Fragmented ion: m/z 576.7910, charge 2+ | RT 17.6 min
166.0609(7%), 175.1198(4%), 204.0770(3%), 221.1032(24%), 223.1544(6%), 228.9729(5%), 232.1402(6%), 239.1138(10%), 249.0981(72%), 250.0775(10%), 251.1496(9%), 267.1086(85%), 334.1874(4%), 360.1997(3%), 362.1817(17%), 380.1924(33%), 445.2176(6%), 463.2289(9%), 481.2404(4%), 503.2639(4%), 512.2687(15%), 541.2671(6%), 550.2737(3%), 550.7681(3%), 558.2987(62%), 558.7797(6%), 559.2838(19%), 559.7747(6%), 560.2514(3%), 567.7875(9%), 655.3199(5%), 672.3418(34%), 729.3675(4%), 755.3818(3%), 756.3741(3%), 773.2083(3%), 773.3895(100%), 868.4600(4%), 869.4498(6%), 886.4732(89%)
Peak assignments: y7 = 773.3895; y8 = 886.4732; b2 = 267.1086; b2-H2O = 249.0981; y5 = 558.2987; y6 = 672.3418; b3 = 380.1924; b3-H2O = 362.1817; y9 2+ = 512.2687; a2 = 239.1138; p-H2O 2+ = 567.7875; b4-H2O = 463.2289; internal HL = 251.1496; y5-NH3 = 541.2671; y2 = 232.1402; y8-NH3 = 869.4498; internal HL-CO = 223.1544; y6-NH3 = 655.3199; y1 = 175.1198; y8-H2O = 868.4600; b4 = 481.2404; y9-H2O 2+ = 503.2639; y3 = 360.1997; y7-H2O = 755.3818
Possible identities: {"EHLTNPTQGR": "confident"}
Error: -0.8 ppm
Matched intensity: 85%
Measured neutral mass: 1151.567 Da

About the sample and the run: The proteins had been digested by trypsin. Measured on Orbitrap Exploris 480 (HCD).